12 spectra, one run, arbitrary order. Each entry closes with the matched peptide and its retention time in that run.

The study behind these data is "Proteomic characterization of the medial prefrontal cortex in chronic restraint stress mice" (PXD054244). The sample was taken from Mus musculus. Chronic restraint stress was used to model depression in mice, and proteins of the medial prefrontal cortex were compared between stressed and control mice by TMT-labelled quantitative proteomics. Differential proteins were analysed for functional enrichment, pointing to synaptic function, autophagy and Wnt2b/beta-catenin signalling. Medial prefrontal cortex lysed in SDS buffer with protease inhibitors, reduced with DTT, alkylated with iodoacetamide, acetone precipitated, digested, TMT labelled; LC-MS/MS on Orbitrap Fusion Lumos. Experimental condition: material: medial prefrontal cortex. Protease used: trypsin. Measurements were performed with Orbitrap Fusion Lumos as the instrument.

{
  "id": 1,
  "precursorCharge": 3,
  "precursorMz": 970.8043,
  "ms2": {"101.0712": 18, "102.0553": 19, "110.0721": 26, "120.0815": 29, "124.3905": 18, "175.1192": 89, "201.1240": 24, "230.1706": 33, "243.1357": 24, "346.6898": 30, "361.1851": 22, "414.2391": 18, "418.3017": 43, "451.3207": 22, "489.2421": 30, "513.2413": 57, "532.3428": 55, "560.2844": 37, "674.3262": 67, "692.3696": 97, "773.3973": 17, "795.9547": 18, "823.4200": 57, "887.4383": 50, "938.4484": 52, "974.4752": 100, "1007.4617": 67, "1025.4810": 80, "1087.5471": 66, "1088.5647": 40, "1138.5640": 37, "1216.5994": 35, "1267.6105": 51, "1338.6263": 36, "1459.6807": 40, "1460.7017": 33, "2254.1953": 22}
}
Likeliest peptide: [TMTpro]-INC[Carbamidomethyl]MDSLEAIDQELSNVNAQADR, 99%
Annotated peaks: 974.48 is y_9+ | 692.37 is b_3+ | 175.12 is y_1+ | 1025.48 is b_6+ | 674.33 is y_6+ | 1007.46 is b_6-H2O+ | 1087.55 is y_10+ | 823.42 is b_4+ | 532.34 is b_2+ | 938.45 is b_5+ | 1267.61 is b_8+ | 887.44 is y_8+ | 418.30 is b_1+ | 1459.68 is y_13+ | 560.28 is y_5+ | 1138.56 is b_7+ | 1338.63 is b_9+ | 1216.60 is y_11+ | 489.24 is y_4+ | 201.12 is int(SL) | 243.14 is int(LE) | 361.19 is y_3+ | 102.06 is Imm-E | 414.24 is int(LSNV) | 101.07 is Imm-Q | 773.40 is y_7+
RT: 57.2 min

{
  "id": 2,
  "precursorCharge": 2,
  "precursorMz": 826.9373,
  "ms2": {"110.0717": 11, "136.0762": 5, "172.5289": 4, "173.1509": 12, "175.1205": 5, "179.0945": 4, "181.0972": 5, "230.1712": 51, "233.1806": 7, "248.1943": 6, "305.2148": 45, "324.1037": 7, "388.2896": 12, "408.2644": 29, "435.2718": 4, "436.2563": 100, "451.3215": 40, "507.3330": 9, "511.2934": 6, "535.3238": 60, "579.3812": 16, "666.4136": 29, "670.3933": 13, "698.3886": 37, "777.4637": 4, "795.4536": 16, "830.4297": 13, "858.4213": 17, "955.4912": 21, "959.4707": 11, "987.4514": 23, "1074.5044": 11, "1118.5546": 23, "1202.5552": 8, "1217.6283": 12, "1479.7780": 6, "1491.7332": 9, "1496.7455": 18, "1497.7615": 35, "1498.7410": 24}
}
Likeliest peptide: [TMTpro]-MVYC[Carbamidomethyl]ESQK[TMTpro], 99%
Annotated peaks: 436.26 is b_1+ | 535.32 is b_2+ | 305.21 is tag ion | 451.32 is y_1+ | 698.39 is b_3+ | 408.26 is a_1+ | 666.41 is y_3+ | 987.45 is b_5+ | 1118.55 is y_6+ | 955.49 is y_5+ | 858.42 is b_4+ | 795.45 is y_4+ | 579.38 is y_2+ | 670.39 is a_3+ | 830.43 is a_4+ | 1217.63 is y_7+ | 1074.50 is b_6+ | 959.47 is a_5+ | 507.33 is a_2+ | 1202.56 is b_7+ | 324.10 is int(YC[Carbamidomethyl]) | 136.08 is Imm-Y
RT: 29.4 min

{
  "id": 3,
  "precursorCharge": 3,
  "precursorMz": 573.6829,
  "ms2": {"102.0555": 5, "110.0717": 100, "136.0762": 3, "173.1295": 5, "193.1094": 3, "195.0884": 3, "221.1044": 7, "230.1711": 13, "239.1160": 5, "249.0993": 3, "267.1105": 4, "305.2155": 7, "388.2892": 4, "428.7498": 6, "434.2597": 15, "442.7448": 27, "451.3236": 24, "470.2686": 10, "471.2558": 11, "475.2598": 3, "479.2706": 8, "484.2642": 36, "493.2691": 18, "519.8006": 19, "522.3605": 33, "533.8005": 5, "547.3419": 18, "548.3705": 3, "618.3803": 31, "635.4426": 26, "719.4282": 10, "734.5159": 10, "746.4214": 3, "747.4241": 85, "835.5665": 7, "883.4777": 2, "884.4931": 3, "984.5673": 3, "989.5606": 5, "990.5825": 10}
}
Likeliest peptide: [TMTpro]-ELAEHTVIAK[TMTpro], 99%
Annotated peaks: 110.07 is Imm-H | 747.42 is b_4+ | 484.26 is b_6-H2O++ | 522.36 is y_2+ | 618.38 is b_3+ | 442.74 is b_5++ | 635.44 is y_3+ | 451.32 is y_1+ | 493.27 is b_6++ | 547.34 is b_2+ | 434.26 is b_1+ | 734.52 is y_4+ | 719.43 is a_4+ | 305.22 is tag ion | 221.10 is int(HT-H2O) | 835.57 is y_5+ | 239.12 is int(HT) | 533.80 is b_7-H2O++ | 102.06 is Imm-E | 267.11 is int(EH) | 249.10 is int(EH-H2O) | 884.49 is b_5+
RT: 29.4 min

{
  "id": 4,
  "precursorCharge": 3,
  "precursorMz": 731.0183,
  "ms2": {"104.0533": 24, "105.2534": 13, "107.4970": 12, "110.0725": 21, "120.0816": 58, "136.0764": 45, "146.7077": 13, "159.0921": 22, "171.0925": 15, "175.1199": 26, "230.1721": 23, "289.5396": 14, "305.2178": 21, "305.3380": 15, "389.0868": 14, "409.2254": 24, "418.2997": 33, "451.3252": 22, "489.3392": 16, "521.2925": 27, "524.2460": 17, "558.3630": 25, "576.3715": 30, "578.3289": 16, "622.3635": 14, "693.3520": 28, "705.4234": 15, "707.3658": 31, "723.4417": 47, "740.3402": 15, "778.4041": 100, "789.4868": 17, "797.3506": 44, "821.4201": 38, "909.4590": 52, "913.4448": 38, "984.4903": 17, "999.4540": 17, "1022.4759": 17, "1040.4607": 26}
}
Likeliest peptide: [TMTpro]-ESWAMLEGSVGTDDSFR, 99%
Annotated peaks: 778.40 is b_4+ | 120.08 is Imm-F | 909.46 is b_5+ | 797.35 is y_7+ | 707.37 is b_3+ | 521.29 is b_2+ | 175.12 is y_1+ | 1040.46 is y_10+ | 104.05 is Imm-M | 409.23 is y_3+ | 159.09 is Imm-W | 305.22 is tag ion | 1022.48 is y_10-H2O+ | 524.25 is y_4+
Probably mixed in: [TMTpro]-AISFVGSNQAGEYIFER, charge 3, m/z 731.39; its peaks: 489.34 is b_2+ | 576.37 is b_3+ | 723.44 is b_4+ | 913.44 is y_7+ | 984.49 is y_8+
RT: 49.5 min

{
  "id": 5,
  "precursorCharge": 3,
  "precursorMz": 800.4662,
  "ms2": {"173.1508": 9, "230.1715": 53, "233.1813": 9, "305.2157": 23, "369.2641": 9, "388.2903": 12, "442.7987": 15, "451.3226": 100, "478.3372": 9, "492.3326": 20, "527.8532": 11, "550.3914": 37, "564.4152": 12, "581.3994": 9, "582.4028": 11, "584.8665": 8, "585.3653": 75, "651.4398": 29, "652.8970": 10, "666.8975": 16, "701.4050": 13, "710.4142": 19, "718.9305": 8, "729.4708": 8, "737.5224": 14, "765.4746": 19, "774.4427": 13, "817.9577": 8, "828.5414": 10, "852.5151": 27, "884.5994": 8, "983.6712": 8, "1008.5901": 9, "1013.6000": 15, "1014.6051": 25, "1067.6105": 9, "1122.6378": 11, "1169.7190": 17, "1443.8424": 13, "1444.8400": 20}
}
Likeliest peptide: [TMTpro]-K[TMTpro]FVADYSQSNTVK[TMTpro], 99%
Annotated peaks: 451.32 is y_1+ | 585.37 is b_5++ | 550.39 is y_2+ | 651.44 is y_3+ | 852.52 is y_5+ | 305.22 is tag ion | 492.33 is b_3++ | 710.41 is b_7++ | 1169.72 is b_5+ | 666.90 is b_6++ | 442.80 is b_2++ | 737.52 is b_1+ | 774.44 is b_8++ | 701.41 is b_7-H2O++ | 527.85 is b_4++ | 1067.61 is y_7+ | 369.26 is b_1++ | 817.96 is b_9++
RT: 32.4 min

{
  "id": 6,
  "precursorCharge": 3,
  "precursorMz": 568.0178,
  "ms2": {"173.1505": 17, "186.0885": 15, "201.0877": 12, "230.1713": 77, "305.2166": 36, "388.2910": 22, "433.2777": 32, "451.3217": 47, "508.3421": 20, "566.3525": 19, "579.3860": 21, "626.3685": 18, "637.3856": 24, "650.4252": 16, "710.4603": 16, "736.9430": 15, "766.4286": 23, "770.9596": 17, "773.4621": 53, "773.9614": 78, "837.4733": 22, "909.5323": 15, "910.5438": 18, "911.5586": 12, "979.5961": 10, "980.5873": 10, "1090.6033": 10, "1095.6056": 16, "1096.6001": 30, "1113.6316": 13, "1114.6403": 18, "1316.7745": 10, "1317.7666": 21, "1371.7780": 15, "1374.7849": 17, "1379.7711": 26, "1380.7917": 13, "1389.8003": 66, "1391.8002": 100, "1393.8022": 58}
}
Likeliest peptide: [TMTpro]-QK[TMTpro]AEADK[TMTpro], 99%
Annotated peaks: 451.32 is y_1+ | 305.22 is tag ion | 433.28 is b_1+ | 637.39 is y_3+ | 766.43 is y_4+ | 837.47 is y_5+ | 566.35 is y_2+ | 626.37 is b_6++
RT: 21.0 min

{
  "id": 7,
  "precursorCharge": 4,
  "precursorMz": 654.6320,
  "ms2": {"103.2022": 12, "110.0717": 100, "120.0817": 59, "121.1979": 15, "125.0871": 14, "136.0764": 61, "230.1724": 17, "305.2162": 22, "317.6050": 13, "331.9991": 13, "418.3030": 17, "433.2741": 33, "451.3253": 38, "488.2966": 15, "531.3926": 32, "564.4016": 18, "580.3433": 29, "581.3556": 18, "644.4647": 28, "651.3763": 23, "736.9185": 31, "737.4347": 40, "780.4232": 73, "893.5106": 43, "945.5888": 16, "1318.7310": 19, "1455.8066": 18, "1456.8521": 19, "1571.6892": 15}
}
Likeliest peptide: [TMTpro]-QFAEILHFTLRFDELK[TMTpro], 99%
Annotated peaks: 110.07 is Imm-H | 780.42 is b_4+ | 120.08 is Imm-F | 893.51 is b_5+ | 451.33 is y_1+ | 433.27 is b_1+ | 736.92 is y_9++ | 580.34 is b_2+ | 651.38 is b_3+ | 305.22 is tag ion | 564.40 is y_2+ | 1455.81 is y_9-NH3+
RT: 57.8 min

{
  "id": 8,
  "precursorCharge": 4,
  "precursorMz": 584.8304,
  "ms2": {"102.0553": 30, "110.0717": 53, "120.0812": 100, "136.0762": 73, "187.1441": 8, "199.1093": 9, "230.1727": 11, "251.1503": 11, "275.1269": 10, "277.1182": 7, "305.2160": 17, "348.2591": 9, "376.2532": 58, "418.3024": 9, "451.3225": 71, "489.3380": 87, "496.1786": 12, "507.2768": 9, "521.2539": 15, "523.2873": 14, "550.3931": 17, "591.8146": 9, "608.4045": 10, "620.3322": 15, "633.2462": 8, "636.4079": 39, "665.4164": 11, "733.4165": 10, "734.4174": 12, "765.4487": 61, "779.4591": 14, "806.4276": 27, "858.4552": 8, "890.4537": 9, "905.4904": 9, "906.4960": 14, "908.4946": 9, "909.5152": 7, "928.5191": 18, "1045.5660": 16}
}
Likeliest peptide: [TMTpro]-ALFEYILHHENDVK[TMTpro], 99%
Annotated peaks: 120.08 is Imm-F | 489.34 is b_2+ | 136.08 is Imm-Y | 451.32 is y_1+ | 765.45 is b_4+ | 376.25 is b_1+ | 110.07 is Imm-H | 636.41 is b_3+ | 102.06 is Imm-E | 928.52 is b_5+ | 550.39 is y_2+ | 305.22 is tag ion | 1045.57 is y_6+ | 779.46 is y_4+ | 523.29 is y_6++ | 496.18 is int(HEND) | 665.42 is y_3+ | 251.15 is int(LH) | 608.40 is a_3+ | 275.13 is int(HH) | 348.26 is a_1+ | 908.49 is y_5+ | 591.81 is y_7++ | 277.12 is int(FE)
RT: 49.0 min

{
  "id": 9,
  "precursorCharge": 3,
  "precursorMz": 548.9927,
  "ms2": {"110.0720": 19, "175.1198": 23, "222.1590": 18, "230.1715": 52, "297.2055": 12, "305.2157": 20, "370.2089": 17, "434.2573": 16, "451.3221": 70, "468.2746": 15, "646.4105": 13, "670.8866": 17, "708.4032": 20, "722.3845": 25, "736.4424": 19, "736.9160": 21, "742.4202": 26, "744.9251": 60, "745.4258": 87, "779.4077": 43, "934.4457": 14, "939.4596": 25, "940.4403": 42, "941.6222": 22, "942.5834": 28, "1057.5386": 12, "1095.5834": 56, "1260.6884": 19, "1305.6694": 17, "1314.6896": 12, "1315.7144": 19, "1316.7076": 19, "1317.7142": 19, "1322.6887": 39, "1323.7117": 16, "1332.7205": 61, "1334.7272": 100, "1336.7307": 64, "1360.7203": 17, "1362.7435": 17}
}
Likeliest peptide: [TMTpro]-YRDGIADVK[TMTpro], 98%
Annotated peaks: 451.32 is y_1+ | 1095.58 is b_7+ | 779.41 is b_4-NH3+ | 722.38 is b_3-NH3+ | 305.22 is tag ion | 370.21 is b_3++ | 468.27 is b_1+
RT: 28.0 min

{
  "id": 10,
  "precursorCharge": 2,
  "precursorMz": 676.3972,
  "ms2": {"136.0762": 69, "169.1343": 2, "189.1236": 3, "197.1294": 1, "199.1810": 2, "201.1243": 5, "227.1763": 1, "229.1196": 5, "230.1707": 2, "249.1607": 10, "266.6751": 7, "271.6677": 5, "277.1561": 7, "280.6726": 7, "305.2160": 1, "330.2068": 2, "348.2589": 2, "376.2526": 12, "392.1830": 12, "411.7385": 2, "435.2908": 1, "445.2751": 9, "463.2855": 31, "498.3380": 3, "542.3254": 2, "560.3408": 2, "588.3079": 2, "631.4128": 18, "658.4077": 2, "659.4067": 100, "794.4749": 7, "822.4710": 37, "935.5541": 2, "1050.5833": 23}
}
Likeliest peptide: [TMTpro]-ASPVYLDILG, 99%
Annotated peaks: 659.41 is b_4+ | 136.08 is Imm-Y | 822.47 is b_5+ | 463.29 is b_2+ | 1050.58 is b_7+ | 631.41 is a_4+ | 392.18 is int(YLD) | 376.25 is b_1+ | 249.16 is int(YL-CO) | 445.28 is b_2-H2O+ | 794.47 is a_5+ | 277.16 is int(YL) | 229.12 is int(LD) | 201.12 is int(LD-CO) | 189.12 is y_2+ | 199.18 is int(IL-CO) | 935.55 is b_6+ | 588.31 is int(PVYLD) | 542.33 is b_3-H2O+ | 348.26 is a_1+ | 560.34 is b_3+ | 169.13 is int(PV-CO) | 305.22 is tag ion | 227.18 is int(IL) | 197.13 is int(PV) | 435.29 is a_2+
RT: 60.6 min

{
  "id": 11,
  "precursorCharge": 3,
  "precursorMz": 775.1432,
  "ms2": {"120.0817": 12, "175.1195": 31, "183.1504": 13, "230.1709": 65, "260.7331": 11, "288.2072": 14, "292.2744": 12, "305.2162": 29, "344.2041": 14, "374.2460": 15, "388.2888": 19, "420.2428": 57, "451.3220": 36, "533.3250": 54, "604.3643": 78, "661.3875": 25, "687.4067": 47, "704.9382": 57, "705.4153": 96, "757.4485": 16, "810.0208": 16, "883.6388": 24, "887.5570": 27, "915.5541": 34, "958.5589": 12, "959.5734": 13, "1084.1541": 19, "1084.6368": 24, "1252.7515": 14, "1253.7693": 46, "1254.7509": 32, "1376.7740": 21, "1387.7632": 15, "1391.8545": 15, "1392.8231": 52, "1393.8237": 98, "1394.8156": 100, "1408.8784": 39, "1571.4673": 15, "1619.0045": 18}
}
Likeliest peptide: [TMTpro]-DIATPIPAEEVK[TMTpro]K[TMTpro], 99%
Annotated peaks: 705.42 is b_4+ | 604.36 is b_3+ | 420.24 is b_1+ | 704.94 is y_7++ | 533.33 is b_2+ | 687.41 is b_4-H2O+ | 1408.88 is y_7+ | 451.32 is y_1+ | 915.55 is b_6+ | 305.22 is tag ion | 887.56 is a_6+ | 883.64 is y_2+ | 1619.00 is y_9+ | 810.02 is y_9++ | 1391.85 is y_7-NH3+ | 958.56 is int(PAEEVK[TMTpro])
RT: 35.0 min

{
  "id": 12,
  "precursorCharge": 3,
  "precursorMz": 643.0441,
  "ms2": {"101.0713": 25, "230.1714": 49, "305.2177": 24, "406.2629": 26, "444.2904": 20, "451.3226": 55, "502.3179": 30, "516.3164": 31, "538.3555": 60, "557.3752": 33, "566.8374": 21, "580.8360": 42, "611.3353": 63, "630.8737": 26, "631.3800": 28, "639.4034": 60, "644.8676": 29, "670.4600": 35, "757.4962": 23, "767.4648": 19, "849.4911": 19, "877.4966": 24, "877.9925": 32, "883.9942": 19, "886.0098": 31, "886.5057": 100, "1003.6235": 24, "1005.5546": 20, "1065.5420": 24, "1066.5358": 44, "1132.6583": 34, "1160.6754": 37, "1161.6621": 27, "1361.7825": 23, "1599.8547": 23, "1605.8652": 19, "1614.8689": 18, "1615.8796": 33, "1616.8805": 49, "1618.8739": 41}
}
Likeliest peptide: [TMTpro]-RLLSQEEQTSK[TMTpro], 99%
Annotated peaks: 639.40 is y_3+ | 538.36 is y_2+ | 451.32 is y_1+ | 580.84 is b_7++ | 1160.68 is b_7+ | 670.46 is b_3-NH3+ | 557.38 is b_2-NH3+ | 516.32 is b_6++ | 644.87 is b_8++ | 101.07 is Imm-Q | 305.22 is tag ion | 757.50 is b_4-NH3+ | 767.46 is y_4+
RT: 25.5 min